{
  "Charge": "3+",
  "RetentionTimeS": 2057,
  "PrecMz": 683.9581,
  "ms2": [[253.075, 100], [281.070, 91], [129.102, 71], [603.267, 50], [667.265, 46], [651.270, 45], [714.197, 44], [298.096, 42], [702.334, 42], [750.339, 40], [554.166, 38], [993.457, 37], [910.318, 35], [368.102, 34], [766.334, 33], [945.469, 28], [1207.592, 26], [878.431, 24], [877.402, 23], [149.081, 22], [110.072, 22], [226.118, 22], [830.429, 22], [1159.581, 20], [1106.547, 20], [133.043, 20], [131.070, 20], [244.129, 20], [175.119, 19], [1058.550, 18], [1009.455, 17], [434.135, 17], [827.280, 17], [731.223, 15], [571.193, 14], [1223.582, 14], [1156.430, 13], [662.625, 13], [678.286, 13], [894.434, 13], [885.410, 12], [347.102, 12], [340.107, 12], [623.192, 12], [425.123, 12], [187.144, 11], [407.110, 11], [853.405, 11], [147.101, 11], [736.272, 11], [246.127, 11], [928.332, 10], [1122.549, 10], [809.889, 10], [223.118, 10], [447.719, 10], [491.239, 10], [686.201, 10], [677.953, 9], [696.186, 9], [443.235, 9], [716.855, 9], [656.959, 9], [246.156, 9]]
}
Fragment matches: y1 +R = 175.12, y2 +A = 246.16, y5 +C(+57.02)NM(+15.99) = 667.27, y6 +V = 766.33, y7 +K = 894.43, y7^2 = 447.72, y8 +D = 1009.46, y9 +L = 1122.55, y10 +T = 1223.58, y15^2 = 885.41, b2 +C(+39.99)H = 281.07, b3 +S = 368.10, b4 +G = 425.12, b5 +E = 554.17, b6 +C(+57.02) = 714.20, b7 +I = 827.28, b8 +T = 928.33, b10 +LD = 1156.43, y4-CH4SO = 443.24, y5-CH4SO = 603.27, y6-CH4SO = 702.33, y7-CH4SO = 830.43, y7-NH3 = 877.40, y10-CH4SO = 1159.58, y15-CH4SO^2 = 853.41, b4-H2O = 407.11, b6-H2O = 696.19, b8-H2O = 910.32, a2 = 253.08, a3 = 340.11, a6 = 686.20, precursor-CH4SO^3 = 662.63, precursor-H2O^3 = 677.95, precursor-NH3^3 = 678.29, int. DK = 244.13, int. GEC(+57.02) = 347.10, int. SGEC(+57.02) = 434.14, immonium H = 110.07, immonium C(cam) = 133.04
Hits:
1. C(+39.99)HSGEC(+57.02)ITLDKVC(+57.02)NM(+15.99)AR (75%)

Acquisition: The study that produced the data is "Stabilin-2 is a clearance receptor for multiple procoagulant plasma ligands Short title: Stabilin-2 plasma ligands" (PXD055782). This sample is of Homo sapiens origin. Enzyme: trypsin. The peptide ions were fragmented by HCD; the mass spectrometer was Q Exactive.